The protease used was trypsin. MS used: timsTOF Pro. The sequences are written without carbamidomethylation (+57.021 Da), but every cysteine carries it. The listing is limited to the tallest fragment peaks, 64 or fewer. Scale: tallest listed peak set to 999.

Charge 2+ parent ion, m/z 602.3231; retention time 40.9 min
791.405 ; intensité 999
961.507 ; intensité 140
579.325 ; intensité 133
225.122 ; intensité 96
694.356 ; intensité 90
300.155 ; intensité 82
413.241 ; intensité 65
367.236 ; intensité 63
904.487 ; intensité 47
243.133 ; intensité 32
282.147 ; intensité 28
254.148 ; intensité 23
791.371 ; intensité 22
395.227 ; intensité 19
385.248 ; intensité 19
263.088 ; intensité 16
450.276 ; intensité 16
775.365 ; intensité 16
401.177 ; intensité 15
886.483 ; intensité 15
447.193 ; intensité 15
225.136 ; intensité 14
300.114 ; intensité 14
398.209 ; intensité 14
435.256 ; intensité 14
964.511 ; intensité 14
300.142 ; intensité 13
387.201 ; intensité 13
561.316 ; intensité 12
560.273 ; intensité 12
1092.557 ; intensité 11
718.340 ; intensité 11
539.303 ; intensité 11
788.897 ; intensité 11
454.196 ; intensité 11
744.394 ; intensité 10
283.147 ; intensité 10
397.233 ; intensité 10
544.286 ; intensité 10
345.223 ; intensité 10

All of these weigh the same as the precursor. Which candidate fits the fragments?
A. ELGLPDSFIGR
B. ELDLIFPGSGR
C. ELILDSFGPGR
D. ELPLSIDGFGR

ELGLPDSFIGR, listed as A. Number of matched b and y ions: 9 for A, 2 for B, 2 for C and 2 for D.

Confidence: 99%
Assigned peaks: y7 at 791.41 | y9 at 961.51 | y5 at 579.33 | b2-H2O at 225.12 | y6 at 694.36 | b3 at 300.16 | b4 at 413.24 | y8 at 904.49 | b2 at 243.13 | b3-H2O at 282.15 | b4-H2O at 395.23 | y8-H2O at 886.48 | y7-H2O++ at 387.20 | y5-H2O at 561.32 | int. PDSFI at 560.27 | y3 at 345.22